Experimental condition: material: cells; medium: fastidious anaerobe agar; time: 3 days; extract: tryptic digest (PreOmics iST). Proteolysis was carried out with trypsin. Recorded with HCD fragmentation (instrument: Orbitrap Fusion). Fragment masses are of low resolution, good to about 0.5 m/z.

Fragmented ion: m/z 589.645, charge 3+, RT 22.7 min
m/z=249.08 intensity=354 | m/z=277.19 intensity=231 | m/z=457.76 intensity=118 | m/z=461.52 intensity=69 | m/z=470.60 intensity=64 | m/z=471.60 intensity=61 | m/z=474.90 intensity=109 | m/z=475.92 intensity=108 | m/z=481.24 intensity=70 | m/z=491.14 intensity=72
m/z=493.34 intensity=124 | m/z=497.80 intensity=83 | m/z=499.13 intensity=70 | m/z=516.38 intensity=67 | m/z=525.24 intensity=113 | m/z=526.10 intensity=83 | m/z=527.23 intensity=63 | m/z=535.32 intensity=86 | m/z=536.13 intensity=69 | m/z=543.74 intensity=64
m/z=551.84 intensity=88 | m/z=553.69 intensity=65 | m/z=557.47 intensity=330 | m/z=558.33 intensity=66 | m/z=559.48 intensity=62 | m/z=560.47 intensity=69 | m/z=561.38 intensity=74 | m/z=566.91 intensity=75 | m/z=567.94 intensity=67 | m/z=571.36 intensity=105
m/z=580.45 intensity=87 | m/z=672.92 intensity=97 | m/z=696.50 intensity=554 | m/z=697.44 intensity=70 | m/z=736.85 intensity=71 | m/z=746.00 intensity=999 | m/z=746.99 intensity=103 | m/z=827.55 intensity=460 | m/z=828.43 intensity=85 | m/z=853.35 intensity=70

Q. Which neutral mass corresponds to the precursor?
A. It is 1765.913 Da, since (m/z − 1.00728) × 3 gives that value.

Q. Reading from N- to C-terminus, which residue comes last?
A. K, that is, lysine.

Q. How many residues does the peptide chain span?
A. 15 amino acid residues.

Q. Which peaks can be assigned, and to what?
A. y4 = 516.38, y7 = 853.35, y12^2+ = 696.50, y13^2+ = 746.00, y14^2+ = 827.55, b2 = 277.19, b8^2+ = 457.76, a2 = 249.08

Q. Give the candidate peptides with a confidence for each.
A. IYVGSEHKHEAQQLK, 0.99

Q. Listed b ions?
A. b2 and b8.

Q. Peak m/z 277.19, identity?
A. That peak, m/z 277.19, is b2: the first 2 residues (IY), charge 1+.

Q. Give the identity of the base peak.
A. Ion y13^2+ is the peak at m/z 746.00: the last 13 residues (VGSEHKHEAQQLK), charge 2+.